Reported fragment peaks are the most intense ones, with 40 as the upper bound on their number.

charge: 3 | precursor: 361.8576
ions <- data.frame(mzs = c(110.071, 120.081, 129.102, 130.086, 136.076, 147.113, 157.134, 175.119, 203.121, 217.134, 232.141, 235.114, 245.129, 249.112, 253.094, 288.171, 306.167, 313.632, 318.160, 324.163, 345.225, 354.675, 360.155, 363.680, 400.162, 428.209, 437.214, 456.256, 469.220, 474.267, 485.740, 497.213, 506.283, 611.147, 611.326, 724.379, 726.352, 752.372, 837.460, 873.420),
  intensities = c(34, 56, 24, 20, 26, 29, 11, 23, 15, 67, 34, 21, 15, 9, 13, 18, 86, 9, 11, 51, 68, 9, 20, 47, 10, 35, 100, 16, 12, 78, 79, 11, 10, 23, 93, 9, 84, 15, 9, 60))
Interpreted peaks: 175.119 (y1 +R), 232.141 (y2 +G), 345.225 (y3 +L), 474.267 (y4 +E), 611.326 (y5 +H), 306.167 (y5 2+), 726.352 (y6 +D), 363.680 (y6 2+), 873.420 (y7 +F), 437.214 (y7 2+), 485.740 (y8 2+ +P), 324.163 (y8 3+), 456.256 (y4-H2O), 354.675 (y6-H2O 2+), 428.209 (y7-H2O 2+), 217.134 (PF-CO internal), 245.129 (PF internal), 253.094 (DH internal), 360.155 (PFD internal), 400.162 (FDH internal), 497.213 (PFDH internal), 110.071 (imm H), 120.081 (imm F)
Candidates:
* LPFDHELGR [99%]
PTMs: none
Precursor error: +0.1 ppm
Intensity explained: 80%
Bond coverage: 8 of 8
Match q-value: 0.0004
Measured neutral mass: 1082.551 Da
Residues the ladder does not order: none

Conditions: Digestion of the proteins employed trypsin. Instrument: Orbitrap Exploris 480; fragmentation: HCD.